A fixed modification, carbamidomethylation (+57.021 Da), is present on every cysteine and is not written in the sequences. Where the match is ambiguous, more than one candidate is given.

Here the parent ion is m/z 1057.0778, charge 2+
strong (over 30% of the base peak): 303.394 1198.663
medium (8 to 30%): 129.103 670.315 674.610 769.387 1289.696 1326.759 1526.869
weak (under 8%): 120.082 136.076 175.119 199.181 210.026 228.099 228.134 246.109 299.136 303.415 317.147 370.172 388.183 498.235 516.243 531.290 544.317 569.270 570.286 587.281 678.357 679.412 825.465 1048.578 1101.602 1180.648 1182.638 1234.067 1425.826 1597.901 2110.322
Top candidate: SSAAAQATVKPPVQVFGLEGR, probability 0.99
Error: +3.9 ppm
Cleavages seen: 12 of 20
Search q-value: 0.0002
Organism: Drosophila melanogaster
Residues the ladder does not order: S1-A3, P12-V15, G17-G20
Peak assignments:
ion	m/z
y11+	1198.663
y12+	1326.759
b9-H2O+	769.387
b8-H2O+	670.315
y14+	1526.869
y13+	1425.826
y15+	1597.901
b7+	587.281
b5+	388.183
b6+	516.243
y10+	1101.602
b4+	317.147
y1+	175.119
Imm-F	120.082
b6-H2O+	498.235
y5+	531.290
b7-H2O+	569.270
b3-H2O+	228.099
b5-H2O+	370.172
y11-H2O+	1180.648
int. VQ	228.134
b3+	246.109
y6+	678.357
b4-H2O+	299.136

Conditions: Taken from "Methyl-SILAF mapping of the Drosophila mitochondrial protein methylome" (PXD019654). The sample originates from Drosophila melanogaster. Enzymatic digestion was performed using trypsin. Spectra were acquired by HCD fragmentation.